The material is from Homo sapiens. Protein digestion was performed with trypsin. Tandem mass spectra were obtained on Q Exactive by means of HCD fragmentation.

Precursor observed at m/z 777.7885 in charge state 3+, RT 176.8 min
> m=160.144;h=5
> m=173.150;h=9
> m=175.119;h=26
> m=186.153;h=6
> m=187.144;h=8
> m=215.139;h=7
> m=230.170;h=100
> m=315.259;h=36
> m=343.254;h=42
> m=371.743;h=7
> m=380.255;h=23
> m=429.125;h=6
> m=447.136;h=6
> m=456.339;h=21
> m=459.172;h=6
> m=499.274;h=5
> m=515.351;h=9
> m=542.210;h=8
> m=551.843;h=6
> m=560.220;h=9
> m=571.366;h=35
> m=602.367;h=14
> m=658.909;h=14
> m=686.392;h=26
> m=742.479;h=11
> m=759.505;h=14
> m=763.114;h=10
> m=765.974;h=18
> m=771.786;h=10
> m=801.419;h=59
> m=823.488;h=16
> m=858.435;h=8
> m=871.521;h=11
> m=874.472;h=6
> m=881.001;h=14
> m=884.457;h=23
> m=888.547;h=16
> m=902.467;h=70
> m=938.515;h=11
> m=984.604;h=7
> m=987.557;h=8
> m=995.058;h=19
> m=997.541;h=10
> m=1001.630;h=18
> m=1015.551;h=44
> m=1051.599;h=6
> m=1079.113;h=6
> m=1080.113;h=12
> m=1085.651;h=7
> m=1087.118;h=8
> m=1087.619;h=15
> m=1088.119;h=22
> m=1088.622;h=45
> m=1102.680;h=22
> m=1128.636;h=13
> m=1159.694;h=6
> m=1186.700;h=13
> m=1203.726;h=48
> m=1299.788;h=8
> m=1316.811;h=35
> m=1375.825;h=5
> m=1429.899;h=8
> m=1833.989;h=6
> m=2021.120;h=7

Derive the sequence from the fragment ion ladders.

The 3+ precursor at m/z 777.7885 corresponds to a neutral mass of 2330.344 Da.

y series, C-terminal end first, starting from the mass of water plus a proton (19.018):
y1 175.119: +156.101 = R
y? 759.505: +584.386 = a gap, left open
y? 888.547: +129.042 = E
y? 1001.630: +113.083 = L/I
y? 1102.680: +101.050 = T
y? 1203.726: +101.046 = T
y? 1316.811: +113.085 = L/I
y? 1429.899: +113.088 = L/I
Going from the last y ion to the whole peptide (MH+): 901.45 = a gap, left open

b ions read from the N-terminal end; the starting point is a proton (1.007):
b1 343.254: +342.247 = L/I with the terminal +229.16
b2 456.339: +113.085 = L/I
b3 571.366: +115.027 = D
b4 686.392: +115.026 = D
b5 801.419: +115.027 = D
b6 902.467: +101.048 = T
b7 1015.551: +113.084 = L/I
b8 1128.636: +113.085 = L/I

That gives [TMT6plex]-LLDDDTLLTTLE(584.386 Da)R; these steps do not settle the rest. Mass does not tell L from I, so L stands for either.

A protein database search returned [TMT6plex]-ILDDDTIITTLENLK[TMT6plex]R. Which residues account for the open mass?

584.386: NLK[TMT6plex], 584.385 by calculation
Peptide mass: 2330.346 Da (calculated).

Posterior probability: 0.99
Identified fragments: y(1) at 175.119, y(4) at 759.505, y(4)(2+) at 380.255, y(5) at 888.547, y(6) at 1001.630, y(7) at 1102.680, y(7)(2+) at 551.843, y(8) at 1203.726, y(8)(2+) at 602.367, y(9) at 1316.811, y(9)(2+) at 658.909, y(10) at 1429.899, y(11)(2+) at 765.974, y(12)(2+) at 823.488, y(13)(2+) at 881.001, y(14)(2+) at 938.515, y(15)(2+) at 995.058, b(1) at 343.254, b(2) at 456.339, b(3) at 571.366, b(4) at 686.392, b(5) at 801.419, b(6) at 902.467, b(7) at 1015.551, b(8) at 1128.636, y(2)-NH3 at 515.351, y(4)-NH3 at 742.479, y(4)-NH3(2+) at 371.743, y(5)-NH3 at 871.521, y(6)-NH3 at 984.604, y(7)-NH3 at 1085.651, y(8)-NH3 at 1186.700, y(9)-NH3 at 1299.788, b(6)-H2O at 884.457, b(7)-H2O at 997.541, a(1) at 315.259, a(6) at 874.472, a(7) at 987.557, precursor-H2O(3+) at 771.786, internal-TI-CO at 187.144, internal-TI at 215.139, internal-DDDT at 447.136, internal-LDDD at 459.172, whole tag at 230.170